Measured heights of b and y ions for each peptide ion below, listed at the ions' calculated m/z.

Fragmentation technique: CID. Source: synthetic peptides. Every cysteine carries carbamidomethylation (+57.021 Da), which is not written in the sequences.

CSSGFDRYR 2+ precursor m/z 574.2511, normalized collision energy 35
175.1190 ... 11% = y1
248.0699 ... 31% = b2
335.1020 ... 6% = b3
338.1823 ... 28% = y2
378.6930 ... 2% = y5²⁺
392.1234 ... 7% = b4
405.6636 ... 2% = b7²⁺
407.2037 ... 19% = y6²⁺
450.7198 ... 24% = y7²⁺
487.1953 ... 6% = b8²⁺
494.2834 ... 100% = y3
539.1918 ... 7% = b5
609.3104 ... 4% = y4
654.2188 ... 31% = b6
756.3787 ... 6% = y5
810.3199 ... 13% = b7
813.4002 ... 4% = y6
900.4323 ... 4% = y7
973.3832 ... 22% = b8

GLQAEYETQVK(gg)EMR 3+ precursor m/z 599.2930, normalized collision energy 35
171.1128 ... 1% = b2
299.1714 ... 10% = b3
306.1594 ... 5% = y2
339.1736 ... 7% = y4²⁺
370.2085 ... 6% = b4
388.7078 ... 12% = y5²⁺
435.2020 ... 6% = y3
452.7371 ... 4% = y6²⁺
499.2511 ... 7% = b5
503.2609 ... 15% = y7²⁺
567.7822 ... 12% = y8²⁺
649.3139 ... 28% = y9²⁺
662.3144 ... 3% = b6
677.3399 ... 8% = y4
681.3384 ... 2% = b11²⁺
713.8352 ... 23% = y10²⁺
745.8597 ... 2% = b12²⁺
749.3538 ... 100% = y11²⁺
776.4083 ... 4% = y5
791.3570 ... 4% = b7
813.3831 ... 50% = y12²⁺
892.4047 ... 2% = b8
904.4669 ... 1% = y6
1005.5146 ... 1% = y7
1020.4633 ... 2% = b9
1119.5317 ... 2% = b10

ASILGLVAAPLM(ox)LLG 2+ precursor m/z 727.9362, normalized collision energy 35
385.2445 ... 3% = b4
449.2428 ... 5% = y4
555.3501 ... 55% = b6
654.4185 ... 45% = b7
659.3796 ... 100% = y6
796.4927 ... 65% = b9
801.4539 ... 50% = y8
900.5223 ... 88% = y9
1006.6295 ... 3% = b11
1070.6278 ... 10% = y11
1153.6649 ... 8% = b12
1266.7490 ... 33% = b13

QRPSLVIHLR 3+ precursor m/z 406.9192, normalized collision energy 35
175.1190 ... 10% = y1
191.6135 ... 1% = b3²⁺
213.1346 ... 35% = y3²⁺
235.1295 ... 1% = b4²⁺
269.6766 ... 46% = y4²⁺
285.1670 ... 2% = b2
288.2030 ... 32% = y2
291.6715 ... 10% = b5²⁺
319.2108 ... 18% = y5²⁺
341.2057 ... 28% = b6²⁺
375.7529 ... 7% = y6²⁺
382.2197 ... 4% = b3
397.7478 ... 31% = b7²⁺
419.2689 ... 1% = y7²⁺
425.2619 ... 100% = y3
466.2773 ... 17% = b8²⁺
467.7953 ... 6% = y8²⁺
469.2518 ... 11% = b4
522.8193 ... 4% = b9²⁺
538.3460 ... 87% = y4
545.8458 ... 4% = y9²⁺
582.3358 ... 74% = b5
637.4144 ... 14% = y5
681.4042 ... 58% = b6
794.4883 ... 11% = b7

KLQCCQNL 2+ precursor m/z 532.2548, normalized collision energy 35
242.1863 ... 5% = b2
246.1448 ... 9% = y2
370.2449 ... 21% = b3
374.2034 ... 3% = y3
409.6860 ... 3% = b6²⁺
466.7075 ... 100% = b7²⁺
690.3062 ... 9% = b5
694.2647 ... 20% = y5
818.3647 ... 24% = b6
822.3233 ... 5% = y6
932.4077 ... 8% = b7

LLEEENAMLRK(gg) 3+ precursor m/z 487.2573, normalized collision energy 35
227.1754 ... 22% = b2
261.1557 ... 5% = y1
265.6741 ... 1% = y3²⁺
331.1943 ... 5% = y4²⁺
356.2180 ... 19% = b3
366.7129 ... 3% = y5²⁺
417.2568 ... 9% = y2
423.7343 ... 4% = y6²⁺
530.3409 ... 19% = y3
552.7770 ... 13% = y8²⁺
600.3081 ... 6% = b10²⁺
614.3032 ... 2% = b5
617.2982 ... 100% = y9²⁺
661.3814 ... 11% = y4
673.8403 ... 39% = y10²⁺
728.3461 ... 4% = b6
732.4185 ... 2% = y5
799.3832 ... 7% = b7
846.4614 ... 1% = y6